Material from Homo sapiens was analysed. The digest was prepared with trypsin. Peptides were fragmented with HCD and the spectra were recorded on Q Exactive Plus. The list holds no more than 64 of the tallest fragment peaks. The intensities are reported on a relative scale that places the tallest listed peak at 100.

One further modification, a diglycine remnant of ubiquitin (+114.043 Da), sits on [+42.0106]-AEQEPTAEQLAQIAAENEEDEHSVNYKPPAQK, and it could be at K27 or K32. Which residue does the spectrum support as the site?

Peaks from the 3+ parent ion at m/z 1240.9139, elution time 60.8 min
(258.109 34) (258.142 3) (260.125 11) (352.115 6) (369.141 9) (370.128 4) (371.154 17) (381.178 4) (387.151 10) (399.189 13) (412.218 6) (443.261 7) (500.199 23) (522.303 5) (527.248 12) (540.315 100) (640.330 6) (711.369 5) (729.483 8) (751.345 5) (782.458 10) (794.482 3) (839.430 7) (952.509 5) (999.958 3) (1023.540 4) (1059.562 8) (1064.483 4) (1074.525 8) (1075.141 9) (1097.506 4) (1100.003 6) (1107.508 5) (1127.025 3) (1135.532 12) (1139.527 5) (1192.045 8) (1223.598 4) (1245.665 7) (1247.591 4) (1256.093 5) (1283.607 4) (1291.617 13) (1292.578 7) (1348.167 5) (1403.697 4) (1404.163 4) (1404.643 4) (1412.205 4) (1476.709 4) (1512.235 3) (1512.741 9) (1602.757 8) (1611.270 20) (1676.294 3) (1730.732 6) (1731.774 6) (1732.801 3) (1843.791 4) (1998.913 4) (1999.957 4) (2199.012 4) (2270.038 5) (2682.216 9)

A fit to y4 at 443.261 and y5 at 540.315 is obtained with K27 and not with K32. Modified at K27: [+42.0106]-AEQEPTAEQLAQIAAENEEDEHSVNYK[+114.0429]PPAQK.

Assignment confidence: 0.99
Marked peaks:
  443.261 y4
  540.315 y5
  782.458 y6
  1059.562 y8
  1245.665 y10
  1998.913 y16
  999.958 y16++
  1064.483 y17++
  2199.012 y18
  1100.003 y18++
  2270.038 y19
  1135.532 y19++
  1192.045 y20++
  1256.093 y21++
  1291.617 y22++
  1348.167 y23++
  1412.205 y24++
  1476.709 y25++
  1512.235 y26++
  1611.270 y28++
  371.154 b3
  500.199 b4
  1139.527 b10
  258.142 y2-NH3
  1127.025 y19-NH3++
  1247.591 y21-NH3++
  1602.757 y28-NH3++
  258.109 internal EQ
  369.141 internal EQE-H2O
  387.151 internal EQE
  399.189 internal EPTA
  527.248 internal PTAEQ
  640.330 internal PTAEQL
  1512.741 y26++ M+1